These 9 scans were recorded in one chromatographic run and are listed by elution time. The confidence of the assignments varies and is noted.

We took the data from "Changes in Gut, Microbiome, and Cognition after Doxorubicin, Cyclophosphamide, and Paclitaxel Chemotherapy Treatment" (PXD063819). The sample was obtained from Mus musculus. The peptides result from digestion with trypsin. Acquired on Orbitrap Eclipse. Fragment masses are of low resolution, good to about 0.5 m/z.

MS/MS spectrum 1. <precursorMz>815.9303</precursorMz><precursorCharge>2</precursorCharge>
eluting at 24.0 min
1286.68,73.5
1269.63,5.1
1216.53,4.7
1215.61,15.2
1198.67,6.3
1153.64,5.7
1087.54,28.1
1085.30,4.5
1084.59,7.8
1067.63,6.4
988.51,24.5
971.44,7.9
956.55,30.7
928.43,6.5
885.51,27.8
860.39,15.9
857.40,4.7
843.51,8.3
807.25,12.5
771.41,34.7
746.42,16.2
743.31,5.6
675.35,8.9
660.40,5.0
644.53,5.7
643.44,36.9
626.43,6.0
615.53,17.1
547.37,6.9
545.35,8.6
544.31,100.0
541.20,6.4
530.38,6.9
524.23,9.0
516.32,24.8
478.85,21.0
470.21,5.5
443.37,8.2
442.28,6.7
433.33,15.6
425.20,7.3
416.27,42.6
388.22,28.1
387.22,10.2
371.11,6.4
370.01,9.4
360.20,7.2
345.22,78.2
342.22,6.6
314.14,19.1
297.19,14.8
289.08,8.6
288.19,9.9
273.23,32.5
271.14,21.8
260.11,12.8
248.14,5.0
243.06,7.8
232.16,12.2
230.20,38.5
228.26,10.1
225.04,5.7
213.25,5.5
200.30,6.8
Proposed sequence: [TMT6plex]-DAQVQNAQC[Carbamidomethyl]VLR - 99%
Ions assigned:
1286.68,73.5 <y11>
1269.63,5.1 <y11-NH3>
1216.53,4.7 <y10+i>
1215.61,15.2 <y10>
1198.67,6.3 <y10-NH3>
1153.64,5.7 <?>
1087.54,28.1 <y9>
1085.30,4.5 <?>
1084.59,7.8 <b8>
1067.63,6.4 <b8-NH3>
988.51,24.5 <y8>
971.44,7.9 <y8-NH3>
956.55,30.7 <b7>
928.43,6.5 <a7>
885.51,27.8 <b6>
860.39,15.9 <y7>
857.40,4.7 <a6>
843.51,8.3 <y7-NH3>
807.25,12.5 <precursor-H2O(2+)>
771.41,34.7 <b5>
746.42,16.2 <y6>
743.31,5.6 <?>
675.35,8.9 <y5>
660.40,5.0 <?>
644.53,5.7 <b4+i>
643.44,36.9 <b4>
626.43,6.0 <b4-NH3>
615.53,17.1 <?>
547.37,6.9 <y4>
545.35,8.6 <b3+i>
544.31,100.0 <b3>
541.20,6.4 <?>
530.38,6.9 <y4-NH3>
524.23,9.0 <?>
516.32,24.8 <a3>
478.85,21.0 <?>
470.21,5.5 <?>
443.37,8.2 <?>
442.28,6.7 <?>
433.33,15.6 <?>
425.20,7.3 <?>
416.27,42.6 <b2>
388.22,28.1 <a2>
387.22,10.2 <y3>
371.11,6.4 <?>
370.01,9.4 <?>
360.20,7.2 <?>
345.22,78.2 <b1>
342.22,6.6 <?>
314.14,19.1 <?>
297.19,14.8 <?>
289.08,8.6 <?>
288.19,9.9 <y2>
273.23,32.5 <?>
271.14,21.8 <y2-NH3>
260.11,12.8 <?>
248.14,5.0 <?>
243.06,7.8 <?>
232.16,12.2 <?>
230.20,38.5 <?>
228.26,10.1 <?>
225.04,5.7 <?>
213.25,5.5 <?>
200.30,6.8 <?>

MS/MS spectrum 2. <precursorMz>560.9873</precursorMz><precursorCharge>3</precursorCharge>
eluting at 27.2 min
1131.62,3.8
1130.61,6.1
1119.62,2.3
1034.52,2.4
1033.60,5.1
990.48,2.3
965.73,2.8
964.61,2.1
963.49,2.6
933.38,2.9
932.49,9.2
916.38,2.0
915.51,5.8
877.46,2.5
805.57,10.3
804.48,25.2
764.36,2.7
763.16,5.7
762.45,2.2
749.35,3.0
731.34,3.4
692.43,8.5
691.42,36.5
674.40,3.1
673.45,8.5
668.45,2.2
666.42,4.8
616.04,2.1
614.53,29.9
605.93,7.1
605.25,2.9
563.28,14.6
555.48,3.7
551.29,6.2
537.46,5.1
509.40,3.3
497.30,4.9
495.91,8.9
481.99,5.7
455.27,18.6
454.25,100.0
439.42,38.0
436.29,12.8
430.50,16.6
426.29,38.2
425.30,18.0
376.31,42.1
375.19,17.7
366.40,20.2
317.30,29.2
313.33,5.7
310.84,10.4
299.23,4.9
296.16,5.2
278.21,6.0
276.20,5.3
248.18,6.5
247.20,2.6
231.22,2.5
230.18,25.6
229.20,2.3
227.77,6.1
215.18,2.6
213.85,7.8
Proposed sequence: [TMT6plex]-SHPPTQLEWK[TMT6plex] - 99%
Ions assigned:
1131.62,3.8 <y7+i>
1130.61,6.1 <y7>
1119.62,2.3 <b8>
1034.52,2.4 <y6+i>
1033.60,5.1 <y6>
990.48,2.3 <b7>
965.73,2.8 <?>
964.61,2.1 <?>
963.49,2.6 <?>
933.38,2.9 <y5+i>
932.49,9.2 <y5>
916.38,2.0 <y5-NH3+i>
915.51,5.8 <y5-NH3>
877.46,2.5 <b6>
805.57,10.3 <y4+i>
804.48,25.2 <y4>
764.36,2.7 <?>
763.16,5.7 <?>
762.45,2.2 <?>
749.35,3.0 <b5>
731.34,3.4 <?>
692.43,8.5 <y3+i>
691.42,36.5 <y3>
674.40,3.1 <?>
673.45,8.5 <y3-H2O>
668.45,2.2 <?>
666.42,4.8 <?>
616.04,2.1 <?>
614.53,29.9 <y8(2+)>
605.93,7.1 <?>
605.25,2.9 <?>
563.28,14.6 <?>
555.48,3.7 <?>
551.29,6.2 <b3>
537.46,5.1 <?>
509.40,3.3 <?>
497.30,4.9 <?>
495.91,8.9 <b7(2+)>
481.99,5.7 <?>
455.27,18.6 <b2+i>
454.25,100.0 <b2>
439.42,38.0 <b6(2+)>
436.29,12.8 <b2-H2O>
430.50,16.6 <b6-H2O(2+)>
426.29,38.2 <a2>
425.30,18.0 <?>
376.31,42.1 <y1>
375.19,17.7 <b5(2+)>
366.40,20.2 <b5-H2O(2+)>
317.30,29.2 <b1>
313.33,5.7 <?>
310.84,10.4 <?>
299.23,4.9 <?>
296.16,5.2 <?>
278.21,6.0 <?>
276.20,5.3 <b3(2+)>
248.18,6.5 <?>
247.20,2.6 <?>
231.22,2.5 <?>
230.18,25.6 <?>
229.20,2.3 <?>
227.77,6.1 <b2(2+)>
215.18,2.6 <?>
213.85,7.8 <?>

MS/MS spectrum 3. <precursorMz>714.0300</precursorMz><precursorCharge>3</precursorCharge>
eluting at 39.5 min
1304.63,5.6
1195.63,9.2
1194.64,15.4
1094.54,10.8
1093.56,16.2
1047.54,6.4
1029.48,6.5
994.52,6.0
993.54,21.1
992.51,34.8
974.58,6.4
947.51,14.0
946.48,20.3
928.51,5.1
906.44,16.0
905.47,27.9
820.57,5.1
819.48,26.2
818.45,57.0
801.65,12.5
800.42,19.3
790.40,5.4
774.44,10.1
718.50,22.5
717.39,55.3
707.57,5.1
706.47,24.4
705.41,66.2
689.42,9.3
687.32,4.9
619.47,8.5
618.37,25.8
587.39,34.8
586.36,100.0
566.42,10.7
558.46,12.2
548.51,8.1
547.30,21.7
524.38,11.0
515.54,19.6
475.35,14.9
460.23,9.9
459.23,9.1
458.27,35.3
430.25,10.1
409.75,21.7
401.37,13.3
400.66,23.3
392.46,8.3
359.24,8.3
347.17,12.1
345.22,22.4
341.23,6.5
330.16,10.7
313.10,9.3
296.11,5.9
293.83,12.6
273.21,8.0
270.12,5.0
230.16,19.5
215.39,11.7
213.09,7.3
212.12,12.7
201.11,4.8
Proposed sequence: [TMT6plex]-DIQMTQTTSSLSASLGDR - 99%
Ions assigned:
1304.63,5.6 <?>
1195.63,9.2 <y12+i>
1194.64,15.4 <y12>
1094.54,10.8 <y11+i>
1093.56,16.2 <y11>
1047.54,6.4 <b7>
1029.48,6.5 <b7-H2O>
994.52,6.0 <?>
993.54,21.1 <y10+i>
992.51,34.8 <y10>
974.58,6.4 <?>
947.51,14.0 <b6+i>
946.48,20.3 <b6>
928.51,5.1 <b6-H2O>
906.44,16.0 <y9+i>
905.47,27.9 <y9>
820.57,5.1 <?>
819.48,26.2 <?>
818.45,57.0 <y8 or b5>
801.65,12.5 <?>
800.42,19.3 <b5-H2O or y8-H2O>
790.40,5.4 <a5>
774.44,10.1 <?>
718.50,22.5 <?>
717.39,55.3 <b4>
707.57,5.1 <?>
706.47,24.4 <y7+i>
705.41,66.2 <y7>
689.42,9.3 <a4>
687.32,4.9 <y7-H2O>
619.47,8.5 <y6+i>
618.37,25.8 <y6>
587.39,34.8 <b3+i>
586.36,100.0 <b3>
566.42,10.7 <?>
558.46,12.2 <a3>
548.51,8.1 <?>
547.30,21.7 <y5>
524.38,11.0 <?>
515.54,19.6 <?>
475.35,14.9 <?>
460.23,9.9 <y4>
459.23,9.1 <b2+i>
458.27,35.3 <b2>
430.25,10.1 <a2>
409.75,21.7 <y8(2+) or b5(2+)>
401.37,13.3 <?>
400.66,23.3 <?>
392.46,8.3 <?>
359.24,8.3 <?>
347.17,12.1 <y3>
345.22,22.4 <b1>
341.23,6.5 <?>
330.16,10.7 <y3-NH3>
313.10,9.3 <?>
296.11,5.9 <?>
293.83,12.6 <b3(2+)>
273.21,8.0 <y2-NH3>
270.12,5.0 <?>
230.16,19.5 <?>
215.39,11.7 <?>
213.09,7.3 <?>
212.12,12.7 <?>
201.11,4.8 <?>

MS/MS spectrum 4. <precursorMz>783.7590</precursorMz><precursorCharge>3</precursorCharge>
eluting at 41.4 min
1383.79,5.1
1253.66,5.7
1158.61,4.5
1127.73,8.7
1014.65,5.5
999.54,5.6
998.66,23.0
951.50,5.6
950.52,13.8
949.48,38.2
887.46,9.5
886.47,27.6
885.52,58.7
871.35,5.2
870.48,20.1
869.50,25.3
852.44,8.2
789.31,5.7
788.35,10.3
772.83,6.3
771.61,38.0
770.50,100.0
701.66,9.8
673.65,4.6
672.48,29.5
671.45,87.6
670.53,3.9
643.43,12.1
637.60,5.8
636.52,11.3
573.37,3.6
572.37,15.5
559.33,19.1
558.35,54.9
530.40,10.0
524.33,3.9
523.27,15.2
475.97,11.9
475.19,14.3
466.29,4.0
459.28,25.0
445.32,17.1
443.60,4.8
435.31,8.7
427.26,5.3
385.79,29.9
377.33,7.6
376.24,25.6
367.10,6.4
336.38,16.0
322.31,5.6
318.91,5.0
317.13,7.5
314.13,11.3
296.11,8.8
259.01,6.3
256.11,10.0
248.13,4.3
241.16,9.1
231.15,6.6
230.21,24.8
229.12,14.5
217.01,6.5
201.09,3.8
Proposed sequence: [TMT6plex]-SQLIVVEEGSEPSELM[Oxidation]K[TMT6plex] - 99%
Ions assigned:
1383.79,5.1 <b11-NH3>
1253.66,5.7 <b10-H2O>
1158.61,4.5 <?>
1127.73,8.7 <b8>
1014.65,5.5 <?>
999.54,5.6 <b7+i>
998.66,23.0 <b7>
951.50,5.6 <?>
950.52,13.8 <y6+i>
949.48,38.2 <y6>
887.46,9.5 <?>
886.47,27.6 <?>
885.52,58.7 <?>
871.35,5.2 <?>
870.48,20.1 <?>
869.50,25.3 <b6>
852.44,8.2 <y5>
789.31,5.7 <?>
788.35,10.3 <?>
772.83,6.3 <?>
771.61,38.0 <b5+i>
770.50,100.0 <b5>
701.66,9.8 <?>
673.65,4.6 <?>
672.48,29.5 <b4+i>
671.45,87.6 <b4>
670.53,3.9 <?>
643.43,12.1 <a4>
637.60,5.8 <?>
636.52,11.3 <b10(2+) or y3>
573.37,3.6 <?>
572.37,15.5 <?>
559.33,19.1 <b3+i>
558.35,54.9 <b3>
530.40,10.0 <a3>
524.33,3.9 <y2+i>
523.27,15.2 <y2>
475.97,11.9 <?>
475.19,14.3 <y6(2+)>
466.29,4.0 <?>
459.28,25.0 <?>
445.32,17.1 <b2>
443.60,4.8 <?>
435.31,8.7 <b6(2+)>
427.26,5.3 <b2-H2O>
385.79,29.9 <b5(2+)>
377.33,7.6 <y1+i>
376.24,25.6 <y1>
367.10,6.4 <?>
336.38,16.0 <b4(2+)>
322.31,5.6 <?>
318.91,5.0 <y3(2+)>
317.13,7.5 <b1>
314.13,11.3 <?>
296.11,8.8 <?>
259.01,6.3 <?>
256.11,10.0 <?>
248.13,4.3 <?>
241.16,9.1 <?>
231.15,6.6 <?>
230.21,24.8 <?>
229.12,14.5 <?>
217.01,6.5 <?>
201.09,3.8 <?>

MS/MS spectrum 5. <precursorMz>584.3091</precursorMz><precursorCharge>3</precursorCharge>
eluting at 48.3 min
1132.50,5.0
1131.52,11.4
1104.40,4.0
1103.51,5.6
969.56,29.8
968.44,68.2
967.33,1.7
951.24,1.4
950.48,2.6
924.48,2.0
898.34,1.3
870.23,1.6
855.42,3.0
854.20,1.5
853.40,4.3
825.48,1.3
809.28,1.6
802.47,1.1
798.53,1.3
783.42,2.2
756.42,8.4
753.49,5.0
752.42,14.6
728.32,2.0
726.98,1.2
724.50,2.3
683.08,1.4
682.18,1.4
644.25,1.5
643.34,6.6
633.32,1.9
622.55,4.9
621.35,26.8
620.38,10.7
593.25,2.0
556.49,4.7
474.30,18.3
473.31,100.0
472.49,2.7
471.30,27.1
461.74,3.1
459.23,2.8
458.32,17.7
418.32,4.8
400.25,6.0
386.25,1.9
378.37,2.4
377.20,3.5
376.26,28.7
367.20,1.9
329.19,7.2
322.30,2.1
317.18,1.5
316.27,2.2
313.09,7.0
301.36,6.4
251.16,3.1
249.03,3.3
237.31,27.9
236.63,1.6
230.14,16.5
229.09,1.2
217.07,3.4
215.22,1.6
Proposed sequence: [TMT6plex]-VEYMTDYFPK[TMT6plex] - 99%
Ions assigned:
1132.50,5.0 <b7+i>
1131.52,11.4 <b7>
1104.40,4.0 <?>
1103.51,5.6 <?>
969.56,29.8 <b6+i>
968.44,68.2 <b6>
967.33,1.7 <?>
951.24,1.4 <?>
950.48,2.6 <b6-H2O>
924.48,2.0 <?>
898.34,1.3 <?>
870.23,1.6 <?>
855.42,3.0 <?>
854.20,1.5 <b5+i>
853.40,4.3 <b5>
825.48,1.3 <?>
809.28,1.6 <?>
802.47,1.1 <?>
798.53,1.3 <?>
783.42,2.2 <y4>
756.42,8.4 <?>
753.49,5.0 <b4+i>
752.42,14.6 <b4>
728.32,2.0 <?>
726.98,1.2 <?>
724.50,2.3 <?>
683.08,1.4 <?>
682.18,1.4 <?>
644.25,1.5 <?>
643.34,6.6 <?>
633.32,1.9 <?>
622.55,4.9 <b3+i>
621.35,26.8 <b3>
620.38,10.7 <y3>
593.25,2.0 <?>
556.49,4.7 <?>
474.30,18.3 <y2+i>
473.31,100.0 <y2>
472.49,2.7 <?>
471.30,27.1 <?>
461.74,3.1 <?>
459.23,2.8 <b2+i>
458.32,17.7 <b2>
418.32,4.8 <b5-H2O(2+)>
400.25,6.0 <?>
386.25,1.9 <?>
378.37,2.4 <?>
377.20,3.5 <y1+i>
376.26,28.7 <y1>
367.20,1.9 <?>
329.19,7.2 <b1>
322.30,2.1 <?>
317.18,1.5 <?>
316.27,2.2 <?>
313.09,7.0 <?>
301.36,6.4 <?>
251.16,3.1 <?>
249.03,3.3 <?>
237.31,27.9 <y2(2+)>
236.63,1.6 <?>
230.14,16.5 <b2(2+)>
229.09,1.2 <?>
217.07,3.4 <?>
215.22,1.6 <?>

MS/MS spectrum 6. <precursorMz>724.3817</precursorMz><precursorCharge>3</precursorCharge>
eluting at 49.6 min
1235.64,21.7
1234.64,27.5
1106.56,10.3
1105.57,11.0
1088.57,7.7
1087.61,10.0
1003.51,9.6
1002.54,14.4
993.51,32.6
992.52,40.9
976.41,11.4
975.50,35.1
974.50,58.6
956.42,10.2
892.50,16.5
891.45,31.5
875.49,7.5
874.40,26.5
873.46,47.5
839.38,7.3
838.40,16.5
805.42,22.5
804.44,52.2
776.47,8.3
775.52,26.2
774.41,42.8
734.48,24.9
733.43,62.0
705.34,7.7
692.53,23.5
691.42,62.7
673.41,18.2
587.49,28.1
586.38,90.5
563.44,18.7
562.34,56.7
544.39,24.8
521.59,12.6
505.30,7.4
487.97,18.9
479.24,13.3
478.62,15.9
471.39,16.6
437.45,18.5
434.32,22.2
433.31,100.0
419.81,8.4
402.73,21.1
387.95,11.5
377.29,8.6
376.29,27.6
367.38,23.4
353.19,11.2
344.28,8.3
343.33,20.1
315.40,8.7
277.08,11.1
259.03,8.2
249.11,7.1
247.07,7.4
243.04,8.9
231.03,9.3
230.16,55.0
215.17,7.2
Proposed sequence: [TMT6plex]-LQDFASTIEVM[Oxidation]EEGK[TMT6plex] - 99%
Ions assigned:
1235.64,21.7 <b9+i>
1234.64,27.5 <b9>
1106.56,10.3 <?>
1105.57,11.0 <b8>
1088.57,7.7 <?>
1087.61,10.0 <b8-H2O>
1003.51,9.6 <?>
1002.54,14.4 <?>
993.51,32.6 <b7+i>
992.52,40.9 <b7>
976.41,11.4 <?>
975.50,35.1 <b7-H2O+i>
974.50,58.6 <b7-H2O>
956.42,10.2 <?>
892.50,16.5 <b6+i>
891.45,31.5 <b6>
875.49,7.5 <?>
874.40,26.5 <b6-H2O+i>
873.46,47.5 <b6-H2O>
839.38,7.3 <y5+i>
838.40,16.5 <y5>
805.42,22.5 <?>
804.44,52.2 <b5>
776.47,8.3 <?>
775.52,26.2 <?>
774.41,42.8 <?>
734.48,24.9 <b4+i>
733.43,62.0 <b4>
705.34,7.7 <a4>
692.53,23.5 <y4+i>
691.42,62.7 <y4>
673.41,18.2 <y4-H2O>
587.49,28.1 <b3+i>
586.38,90.5 <b3>
563.44,18.7 <y3+i>
562.34,56.7 <y3>
544.39,24.8 <b8-H2O(2+) or y3-H2O>
521.59,12.6 <?>
505.30,7.4 <?>
487.97,18.9 <b7-H2O(2+)>
479.24,13.3 <?>
478.62,15.9 <?>
471.39,16.6 <b2>
437.45,18.5 <?>
434.32,22.2 <y2+i>
433.31,100.0 <y2>
419.81,8.4 <y5(2+)>
402.73,21.1 <?>
387.95,11.5 <?>
377.29,8.6 <y1+i>
376.29,27.6 <y1>
367.38,23.4 <b4(2+)>
353.19,11.2 <?>
344.28,8.3 <?>
343.33,20.1 <b1>
315.40,8.7 <?>
277.08,11.1 <?>
259.03,8.2 <?>
249.11,7.1 <?>
247.07,7.4 <?>
243.04,8.9 <?>
231.03,9.3 <?>
230.16,55.0 <?>
215.17,7.2 <?>

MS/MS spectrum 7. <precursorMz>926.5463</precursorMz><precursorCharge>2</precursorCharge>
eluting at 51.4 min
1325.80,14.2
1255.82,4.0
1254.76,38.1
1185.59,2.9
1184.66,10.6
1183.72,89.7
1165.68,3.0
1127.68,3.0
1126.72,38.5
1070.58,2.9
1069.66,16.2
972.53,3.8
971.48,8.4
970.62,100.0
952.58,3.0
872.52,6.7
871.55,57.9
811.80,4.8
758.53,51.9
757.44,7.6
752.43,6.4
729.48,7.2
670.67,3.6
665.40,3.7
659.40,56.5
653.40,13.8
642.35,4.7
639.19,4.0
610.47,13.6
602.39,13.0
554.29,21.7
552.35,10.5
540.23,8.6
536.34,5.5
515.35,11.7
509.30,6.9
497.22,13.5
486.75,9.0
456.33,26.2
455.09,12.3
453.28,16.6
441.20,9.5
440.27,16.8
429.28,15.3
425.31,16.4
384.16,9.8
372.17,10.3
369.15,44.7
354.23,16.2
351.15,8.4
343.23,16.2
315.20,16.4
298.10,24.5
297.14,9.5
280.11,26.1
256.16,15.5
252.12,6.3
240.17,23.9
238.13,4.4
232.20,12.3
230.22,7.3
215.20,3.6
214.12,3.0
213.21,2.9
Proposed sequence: [TMT6plex]-K[TMT6plex]AGRAGVEAGAPPGR - 60%
Ions assigned:
1325.80,14.2 <?>
1255.82,4.0 <?>
1254.76,38.1 <?>
1185.59,2.9 <?>
1184.66,10.6 <?>
1183.72,89.7 <?>
1165.68,3.0 <?>
1127.68,3.0 <?>
1126.72,38.5 <?>
1070.58,2.9 <?>
1069.66,16.2 <?>
972.53,3.8 <?>
971.48,8.4 <?>
970.62,100.0 <?>
952.58,3.0 <?>
872.52,6.7 <b4+i>
871.55,57.9 <b4>
811.80,4.8 <?>
758.53,51.9 <?>
757.44,7.6 <?>
752.43,6.4 <?>
729.48,7.2 <?>
670.67,3.6 <?>
665.40,3.7 <?>
659.40,56.5 <?>
653.40,13.8 <?>
642.35,4.7 <?>
639.19,4.0 <?>
610.47,13.6 <?>
602.39,13.0 <?>
554.29,21.7 <y6>
552.35,10.5 <?>
540.23,8.6 <?>
536.34,5.5 <y6-H2O>
515.35,11.7 <?>
509.30,6.9 <?>
497.22,13.5 <y5>
486.75,9.0 <?>
456.33,26.2 <?>
455.09,12.3 <?>
453.28,16.6 <?>
441.20,9.5 <?>
440.27,16.8 <?>
429.28,15.3 <?>
425.31,16.4 <?>
384.16,9.8 <?>
372.17,10.3 <?>
369.15,44.7 <?>
354.23,16.2 <?>
351.15,8.4 <?>
343.23,16.2 <?>
315.20,16.4 <?>
298.10,24.5 <?>
297.14,9.5 <?>
280.11,26.1 <?>
256.16,15.5 <?>
252.12,6.3 <?>
240.17,23.9 <?>
238.13,4.4 <?>
232.20,12.3 <y2>
230.22,7.3 <?>
215.20,3.6 <y2-NH3>
214.12,3.0 <y2-H2O>
213.21,2.9 <?>

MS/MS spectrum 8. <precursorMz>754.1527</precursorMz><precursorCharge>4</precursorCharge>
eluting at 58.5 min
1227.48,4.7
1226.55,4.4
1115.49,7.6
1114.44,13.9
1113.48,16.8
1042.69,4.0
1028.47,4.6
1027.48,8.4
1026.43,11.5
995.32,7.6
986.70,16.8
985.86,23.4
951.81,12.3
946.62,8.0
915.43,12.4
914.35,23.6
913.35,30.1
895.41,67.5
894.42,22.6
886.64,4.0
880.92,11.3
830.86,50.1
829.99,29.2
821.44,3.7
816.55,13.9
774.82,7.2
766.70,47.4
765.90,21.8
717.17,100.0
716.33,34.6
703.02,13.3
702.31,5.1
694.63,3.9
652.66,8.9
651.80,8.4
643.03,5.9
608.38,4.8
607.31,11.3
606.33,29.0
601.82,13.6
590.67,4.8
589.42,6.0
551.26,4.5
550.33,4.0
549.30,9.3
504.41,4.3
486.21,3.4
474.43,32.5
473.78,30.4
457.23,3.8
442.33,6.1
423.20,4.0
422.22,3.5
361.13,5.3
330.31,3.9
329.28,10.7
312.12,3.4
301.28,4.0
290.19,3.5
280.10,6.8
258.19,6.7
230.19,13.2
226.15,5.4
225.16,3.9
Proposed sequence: [TMT6plex]-VLFK[TMT6plex]PGTTEVQELSLC[Carbamidomethyl]FGGMADR - 99%
Ions assigned:
1227.48,4.7 <?>
1226.55,4.4 <y11>
1115.49,7.6 <?>
1114.44,13.9 <y10+i>
1113.48,16.8 <y10>
1042.69,4.0 <?>
1028.47,4.6 <?>
1027.48,8.4 <y9+i>
1026.43,11.5 <y9>
995.32,7.6 <?>
986.70,16.8 <?>
985.86,23.4 <y18(2+) or b14-H2O(2+)>
951.81,12.3 <?>
946.62,8.0 <b4>
915.43,12.4 <?>
914.35,23.6 <?>
913.35,30.1 <y8>
895.41,67.5 <?>
894.42,22.6 <b12(2+)>
886.64,4.0 <?>
880.92,11.3 <?>
830.86,50.1 <?>
829.99,29.2 <b11(2+)>
821.44,3.7 <?>
816.55,13.9 <?>
774.82,7.2 <?>
766.70,47.4 <?>
765.90,21.8 <b10(2+)>
717.17,100.0 <?>
716.33,34.6 <b9(2+)>
703.02,13.3 <?>
702.31,5.1 <?>
694.63,3.9 <?>
652.66,8.9 <?>
651.80,8.4 <b8(2+)>
643.03,5.9 <?>
608.38,4.8 <?>
607.31,11.3 <y6+i>
606.33,29.0 <y6>
601.82,13.6 <b7(2+)>
590.67,4.8 <?>
589.42,6.0 <b3>
551.26,4.5 <?>
550.33,4.0 <y5+i>
549.30,9.3 <y5>
504.41,4.3 <?>
486.21,3.4 <?>
474.43,32.5 <?>
473.78,30.4 <b4(2+)>
457.23,3.8 <y8(2+)>
442.33,6.1 <b2>
423.20,4.0 <?>
422.22,3.5 <?>
361.13,5.3 <y3>
330.31,3.9 <?>
329.28,10.7 <b1>
312.12,3.4 <?>
301.28,4.0 <a1>
290.19,3.5 <y2>
280.10,6.8 <?>
258.19,6.7 <?>
230.19,13.2 <?>
226.15,5.4 <?>
225.16,3.9 <?>

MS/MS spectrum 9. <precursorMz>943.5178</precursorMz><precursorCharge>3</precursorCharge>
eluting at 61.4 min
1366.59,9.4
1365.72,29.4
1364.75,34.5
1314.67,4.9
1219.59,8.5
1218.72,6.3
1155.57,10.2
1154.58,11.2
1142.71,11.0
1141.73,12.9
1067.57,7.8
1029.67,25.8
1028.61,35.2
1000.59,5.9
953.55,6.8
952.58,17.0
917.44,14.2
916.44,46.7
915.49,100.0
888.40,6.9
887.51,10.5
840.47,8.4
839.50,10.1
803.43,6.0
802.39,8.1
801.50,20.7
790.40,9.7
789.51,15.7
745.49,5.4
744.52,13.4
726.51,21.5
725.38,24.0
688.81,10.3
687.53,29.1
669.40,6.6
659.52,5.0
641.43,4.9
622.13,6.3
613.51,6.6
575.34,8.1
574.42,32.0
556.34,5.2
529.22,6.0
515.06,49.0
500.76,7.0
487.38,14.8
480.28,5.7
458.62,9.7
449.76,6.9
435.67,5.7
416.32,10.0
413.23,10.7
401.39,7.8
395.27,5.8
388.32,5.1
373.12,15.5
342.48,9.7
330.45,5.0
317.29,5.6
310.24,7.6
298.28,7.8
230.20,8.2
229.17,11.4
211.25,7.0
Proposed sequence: [TMT6plex]-SVASIGGNIITASPISDLNPVLM[Oxidation]ASR - 99%
Ions assigned:
1366.59,9.4 <?>
1365.72,29.4 <?>
1364.75,34.5 <?>
1314.67,4.9 <y12-NH3>
1219.59,8.5 <?>
1218.72,6.3 <y11>
1155.57,10.2 <?>
1154.58,11.2 <?>
1142.71,11.0 <b10+i>
1141.73,12.9 <b10>
1067.57,7.8 <?>
1029.67,25.8 <b9+i>
1028.61,35.2 <b9>
1000.59,5.9 <?>
953.55,6.8 <?>
952.58,17.0 <?>
917.44,14.2 <?>
916.44,46.7 <b8+i>
915.49,100.0 <b8>
888.40,6.9 <?>
887.51,10.5 <?>
840.47,8.4 <?>
839.50,10.1 <?>
803.43,6.0 <?>
802.39,8.1 <b7+i>
801.50,20.7 <b7>
790.40,9.7 <y7+i>
789.51,15.7 <y7>
745.49,5.4 <b6+i>
744.52,13.4 <b6>
726.51,21.5 <?>
725.38,24.0 <?>
688.81,10.3 <?>
687.53,29.1 <b5>
669.40,6.6 <b5-H2O>
659.52,5.0 <a5>
641.43,4.9 <?>
622.13,6.3 <?>
613.51,6.6 <?>
575.34,8.1 <?>
574.42,32.0 <b4>
556.34,5.2 <b4-H2O>
529.22,6.0 <?>
515.06,49.0 <b9(2+)>
500.76,7.0 <?>
487.38,14.8 <b3>
480.28,5.7 <y4>
458.62,9.7 <?>
449.76,6.9 <?>
435.67,5.7 <?>
416.32,10.0 <b2>
413.23,10.7 <?>
401.39,7.8 <?>
395.27,5.8 <y7(2+)>
388.32,5.1 <a2>
373.12,15.5 <?>
342.48,9.7 <?>
330.45,5.0 <?>
317.29,5.6 <b1>
310.24,7.6 <?>
298.28,7.8 <?>
230.20,8.2 <?>
229.17,11.4 <?>
211.25,7.0 <?>